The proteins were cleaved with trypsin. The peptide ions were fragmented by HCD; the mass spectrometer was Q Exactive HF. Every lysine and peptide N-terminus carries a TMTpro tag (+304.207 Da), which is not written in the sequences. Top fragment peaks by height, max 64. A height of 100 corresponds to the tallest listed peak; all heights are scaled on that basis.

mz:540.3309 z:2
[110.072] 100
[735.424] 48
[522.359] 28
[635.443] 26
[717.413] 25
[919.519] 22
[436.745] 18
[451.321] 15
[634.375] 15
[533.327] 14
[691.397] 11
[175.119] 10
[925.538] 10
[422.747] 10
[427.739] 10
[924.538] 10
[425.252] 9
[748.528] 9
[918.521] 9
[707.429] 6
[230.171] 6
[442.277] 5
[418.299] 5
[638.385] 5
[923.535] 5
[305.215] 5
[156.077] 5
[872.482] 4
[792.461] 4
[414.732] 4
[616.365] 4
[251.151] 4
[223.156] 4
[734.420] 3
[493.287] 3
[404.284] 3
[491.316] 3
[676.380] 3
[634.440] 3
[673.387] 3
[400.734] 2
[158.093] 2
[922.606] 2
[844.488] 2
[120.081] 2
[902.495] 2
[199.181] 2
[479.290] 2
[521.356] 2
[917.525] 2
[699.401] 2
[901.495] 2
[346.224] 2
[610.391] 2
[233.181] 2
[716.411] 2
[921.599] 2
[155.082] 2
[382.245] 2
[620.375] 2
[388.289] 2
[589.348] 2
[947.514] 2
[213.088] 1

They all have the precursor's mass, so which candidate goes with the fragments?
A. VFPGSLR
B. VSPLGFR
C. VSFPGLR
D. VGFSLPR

C, that is, VSFPGLR. Matching the b and y ions to the spectrum gives 4 for A, 5 for B, 8 for C and 3 for D.

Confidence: confident
Explained peaks:
mz,ion
120.081,F immonium
158.093,y1-NH3
175.119,y1
305.215,whole tag
404.284,b1
425.252,y4-NH3
442.277,y4
491.316,b2
589.348,y5
610.391,a3
620.375,b3-H2O
638.385,b3
676.380,y6
792.461,b5